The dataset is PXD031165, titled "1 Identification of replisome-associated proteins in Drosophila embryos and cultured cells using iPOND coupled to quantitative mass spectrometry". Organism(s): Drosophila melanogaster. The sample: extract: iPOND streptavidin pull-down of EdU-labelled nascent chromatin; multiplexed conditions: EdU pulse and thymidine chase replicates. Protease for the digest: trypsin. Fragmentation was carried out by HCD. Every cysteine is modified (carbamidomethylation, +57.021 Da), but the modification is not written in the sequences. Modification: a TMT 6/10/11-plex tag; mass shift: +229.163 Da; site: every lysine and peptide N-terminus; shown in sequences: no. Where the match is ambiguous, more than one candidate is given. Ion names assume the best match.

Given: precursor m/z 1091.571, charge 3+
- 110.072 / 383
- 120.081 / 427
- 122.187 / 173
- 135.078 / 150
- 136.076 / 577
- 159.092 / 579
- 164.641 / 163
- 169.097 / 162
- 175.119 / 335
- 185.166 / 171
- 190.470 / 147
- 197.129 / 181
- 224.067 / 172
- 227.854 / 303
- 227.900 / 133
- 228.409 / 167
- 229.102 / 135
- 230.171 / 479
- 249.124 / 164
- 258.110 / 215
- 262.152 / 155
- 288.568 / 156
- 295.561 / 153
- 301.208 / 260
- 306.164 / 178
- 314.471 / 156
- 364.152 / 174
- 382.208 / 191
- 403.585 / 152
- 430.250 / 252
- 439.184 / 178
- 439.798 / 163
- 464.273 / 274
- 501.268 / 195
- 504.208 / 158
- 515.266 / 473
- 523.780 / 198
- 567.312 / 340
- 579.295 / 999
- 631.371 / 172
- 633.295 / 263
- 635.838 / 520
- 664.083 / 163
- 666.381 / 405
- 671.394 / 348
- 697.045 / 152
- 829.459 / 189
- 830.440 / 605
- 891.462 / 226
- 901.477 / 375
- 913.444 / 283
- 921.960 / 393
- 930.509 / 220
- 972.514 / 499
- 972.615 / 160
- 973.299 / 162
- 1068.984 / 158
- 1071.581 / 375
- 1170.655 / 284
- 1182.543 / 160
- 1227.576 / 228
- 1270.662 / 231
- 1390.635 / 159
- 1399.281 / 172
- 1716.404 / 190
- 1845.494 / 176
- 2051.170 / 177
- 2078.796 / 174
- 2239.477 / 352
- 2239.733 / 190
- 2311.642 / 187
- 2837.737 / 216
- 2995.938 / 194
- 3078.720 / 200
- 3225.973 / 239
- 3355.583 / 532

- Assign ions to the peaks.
  579.295  b8(2+)
830.440  y7
635.838  b9(2+)
972.514  y9
230.171  cleaved tag
515.266  b7(2+)
120.081  imm F
666.381  b4
921.960  b14(2+)
110.072  imm H
1071.581  y10
901.477  y8
567.312  b3
175.119  y1
1170.655  y11
913.444  b14-17(2+)
301.208  b1
430.250  b2
1270.662  b9
364.152  internal-SFE

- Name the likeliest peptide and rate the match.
  AEHVSFEQLLQESDFLVVAAPLTNETR
Chance of being right: 99%

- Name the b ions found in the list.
  b1, b2, b3, b4, b7, b8, b9 and b14.

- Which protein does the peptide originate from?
  Glyoxylate reductase/hydroxypyruvate reductase (CCG31673, Q9VII9), residues 196 to 222.

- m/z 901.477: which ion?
  The ion observed at m/z 901.477 is y8. It represents the last 8 residues (APLTNETR), charge 1+.